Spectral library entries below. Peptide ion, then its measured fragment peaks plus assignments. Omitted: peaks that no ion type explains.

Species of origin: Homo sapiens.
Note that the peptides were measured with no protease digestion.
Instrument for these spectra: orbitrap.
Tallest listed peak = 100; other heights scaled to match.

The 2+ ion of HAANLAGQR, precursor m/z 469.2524
110.072/87.5[imm(H)] 143.082/5.1[int(AA)] 175.120/11.8[y1+] 181.109/33.6[a2+] 209.104/66.3[b2+] 262.130/11.1[b3-H2O+] 280.140/3.6[b3+] 360.201/4.2[y3+]
392.213/8.1[y8-NH3++] 394.182/3.3[b4+] 431.237/8.8[y4+] 544.322/6.6[y5+] 658.360/22.0[y6+] 712.372/4.0[y7-NH3+] 729.402/95.6[y7+] 800.438/74.7[y8+]
937.500/100.0[precursor+]
ID confidence: 99%

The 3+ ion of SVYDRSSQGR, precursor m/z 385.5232
112.088/1.3[imm(R-NH3)] 136.076/7.6[imm(Y)] 158.092/1.4[y1-NH3+] 159.113/39.1[a2+] 169.097/2.8[b2-H2O+] 175.119/3.1[y1+] 187.108/4.2[b2+] 403.200/4.6[y7++]
475.724/1.3[y8-H2O++] 476.222/2.8[y8-NH3++] 534.266/8.0[y5+] 673.340/1.3[y6-NH3+] 690.365/16.8[y6+] 788.369/3.7[y7-NH3+] 968.457/100.0[y8+]
ID confidence: 99%

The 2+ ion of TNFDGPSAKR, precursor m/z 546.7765
120.081/11.5[imm(F)] 175.120/17.7[y1+] 188.103/5.4[a2+] 198.088/4.7[b2-H2O+] 199.072/4.8[b2-NH3+] 216.099/58.3[b2+] 235.107/2.7[int(FD-CO)] 263.102/3.2[int(FD)]
346.139/3.2[b3-NH3+] 363.166/3.0[b3+] 478.191/3.7[b4+] 537.775/4.4[precursor-H2O++] 558.337/16.7[y5+] 598.332/3.0[y6-NH3+] 615.358/100.0[y6+] 712.369/4.2[y7-H2O+]
730.386/56.7[y7+] 877.454/81.7[y8+] 974.467/2.6[y9-NH3+] 991.494/11.1[y9+]
ID confidence: 99%

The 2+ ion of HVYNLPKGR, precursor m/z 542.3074
86.097/2.0[imm(L/I)] 110.072/29.1[imm(H)] 112.087/1.4[imm(R-NH3)] 136.076/4.4[imm(Y)] 175.119/8.8[y1+] 209.140/47.5[a2+] 226.155/1.6[int(PK)] 237.136/37.4[b2+]
305.657/2.8[b5-NH3++] 354.184/12.6[b6-NH3++] 382.189/6.8[b3-H2O+] 400.199/2.0[b3+] 440.264/2.3[y4-NH3+] 457.289/11.6[y4+] 514.239/1.8[b4+] 533.798/1.4[precursor-NH3++]
570.374/3.2[y5+] 599.333/1.8[a5+] 610.306/4.0[b5-NH3+] 627.327/3.3[b5+] 684.415/13.7[y6+] 830.455/6.9[y7-NH3+] 847.480/100.0[y7+] 929.518/1.8[y8-NH3+]
946.548/31.7[y8+] 1083.609/58.7[precursor+]
ID confidence: 99%